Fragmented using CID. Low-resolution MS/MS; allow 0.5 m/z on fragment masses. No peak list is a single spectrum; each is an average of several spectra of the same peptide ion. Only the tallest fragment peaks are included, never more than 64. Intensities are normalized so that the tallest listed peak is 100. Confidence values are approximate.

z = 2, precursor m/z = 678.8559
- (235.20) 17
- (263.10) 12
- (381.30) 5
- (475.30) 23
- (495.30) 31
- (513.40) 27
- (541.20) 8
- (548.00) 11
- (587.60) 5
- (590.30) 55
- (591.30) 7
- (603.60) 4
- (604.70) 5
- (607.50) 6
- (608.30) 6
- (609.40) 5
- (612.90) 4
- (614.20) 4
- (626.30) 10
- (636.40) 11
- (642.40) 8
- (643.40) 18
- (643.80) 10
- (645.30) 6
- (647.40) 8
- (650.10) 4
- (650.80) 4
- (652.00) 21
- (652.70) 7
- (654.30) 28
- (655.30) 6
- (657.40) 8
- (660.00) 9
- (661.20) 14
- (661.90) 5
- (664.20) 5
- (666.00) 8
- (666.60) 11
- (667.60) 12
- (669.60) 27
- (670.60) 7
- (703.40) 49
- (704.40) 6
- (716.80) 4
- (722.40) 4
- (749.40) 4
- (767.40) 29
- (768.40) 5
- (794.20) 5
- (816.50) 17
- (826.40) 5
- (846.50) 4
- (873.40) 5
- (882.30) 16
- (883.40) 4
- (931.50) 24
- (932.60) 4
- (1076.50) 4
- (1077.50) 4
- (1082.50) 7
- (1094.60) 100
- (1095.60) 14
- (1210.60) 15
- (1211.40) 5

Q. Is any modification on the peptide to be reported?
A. No reportable modification.

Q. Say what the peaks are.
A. 475.30 [y4] | 590.30 [y5 +D] | 703.40 [y6 +I] | 816.50 [y7 +L] | 931.50 [y8 +D] | 1094.60 [y9 +Y] | 548.00 [y9^2+] | 263.10 [b2 +YV] | 541.20 [b4 +YD] | 654.30 [b5 +L] | 767.40 [b6 +I] | 882.30 [b7 +D] | 1082.50 [b9 +SL] | 1210.60 [b10 +Q] | 1076.50 [y9-H2O] | 636.40 [b5-H2O] | 749.40 [b6-H2O] | 235.20 [a2] | 626.30 [a5] | 591.30 [y5 M+1] | 655.30 [b5 M+1] | 704.40 [y6 M+1] | 768.40 [b6 M+1] | 883.40 [b7 M+1] | 932.60 [y8 M+1] | 1095.60 [y9 M+1] | 1211.40 [b10 M+1]

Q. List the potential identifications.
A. {"YVYDLIDSLQK": 0.99}